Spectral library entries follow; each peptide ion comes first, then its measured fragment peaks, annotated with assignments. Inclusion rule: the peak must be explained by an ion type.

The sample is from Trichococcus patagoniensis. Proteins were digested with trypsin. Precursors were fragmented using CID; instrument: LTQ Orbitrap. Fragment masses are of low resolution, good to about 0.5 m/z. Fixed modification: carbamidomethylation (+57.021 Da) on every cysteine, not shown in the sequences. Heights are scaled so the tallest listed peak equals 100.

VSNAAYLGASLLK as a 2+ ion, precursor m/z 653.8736
588.34 ... 50.1 (y6)
701.59 ... 71.3 (y7)
719.00 ... 33.4 (b7)
758.19 ... 20.0 (b8-H2O)
776.12 ... 41.7 (b8)
847.20 ... 28.3 (b9)
864.23 ... 100.0 (y8)
935.37 ... 49.3 (y9)
1047.31 ... 17.1 (b11)
1160.34 ... 27.8 (b12)
How sure: 99%